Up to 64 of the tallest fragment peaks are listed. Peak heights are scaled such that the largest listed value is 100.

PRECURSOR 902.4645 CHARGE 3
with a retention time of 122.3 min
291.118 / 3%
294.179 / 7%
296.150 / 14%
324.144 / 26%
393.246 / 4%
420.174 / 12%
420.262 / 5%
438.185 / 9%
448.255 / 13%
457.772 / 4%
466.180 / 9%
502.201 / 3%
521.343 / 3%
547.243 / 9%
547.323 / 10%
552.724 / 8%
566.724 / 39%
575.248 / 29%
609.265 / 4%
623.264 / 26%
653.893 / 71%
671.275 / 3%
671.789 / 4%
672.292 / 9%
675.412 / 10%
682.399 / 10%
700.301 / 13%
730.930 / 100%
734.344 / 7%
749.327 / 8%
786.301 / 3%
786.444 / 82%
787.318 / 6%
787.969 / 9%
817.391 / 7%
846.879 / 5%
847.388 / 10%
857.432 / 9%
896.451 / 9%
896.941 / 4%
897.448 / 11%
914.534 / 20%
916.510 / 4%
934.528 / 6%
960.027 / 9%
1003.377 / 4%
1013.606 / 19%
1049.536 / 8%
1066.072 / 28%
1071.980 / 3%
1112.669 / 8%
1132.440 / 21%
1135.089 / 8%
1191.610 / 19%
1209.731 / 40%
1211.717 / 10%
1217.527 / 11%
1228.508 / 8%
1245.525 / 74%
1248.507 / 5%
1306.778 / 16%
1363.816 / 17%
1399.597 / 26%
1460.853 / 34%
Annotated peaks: int PPV at 294.179, a2 at 296.150, b2 at 324.144, int PPVV at 393.246, b3-H2O at 420.174, b3 at 438.185, int PGPPV at 448.255, y8++ at 457.772, b8++ at 502.201, int PPVVK at 521.343, int PGPPVV at 547.323, b9++ at 566.724, b4 at 575.248, b10++ at 623.264, y12++ at 653.893, b11++ at 671.789, b5 at 672.292, y13++ at 682.399, b12++ at 700.301, y14++ at 730.930, y7 at 786.444, b6 at 787.318, b15++ at 846.879, b15++ 13C at 847.388, p-H2O+++ at 896.451, y8 at 914.534, y17++ at 916.510, y18++ at 960.027, y9 at 1013.606, y20++ at 1066.072, y10 at 1112.669, b9 at 1132.440, y22++ at 1191.610, y11 at 1209.731, a10 at 1217.527, b10-NH3 at 1228.508, b10 at 1245.525, y12 at 1306.778, y13 at 1363.816, b12 at 1399.597, y14 at 1460.853
Match: HWNHPDSEELPGPPVVKPQSVTVR
Match confidence: secure
Other candidates: none close
Chemical formula: C121H185N35O36
Calculated monoisotopic mass: 2704.3721 Da
Precursor error: -0.2 ppm
Explained intensity: 85%
Bonds covered: 16 of 23
Source protein: Wings apart-like protein homolog (WAPL, Q7Z5K2)
Protein positions: 559-582
Organism: Homo sapiens
Order not fixed by the main ion series: H1-W2, P18-R24

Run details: Sampled organism(s): Homo sapiens. Proteolysis: trypsin. Tandem mass spectra were obtained by HCD.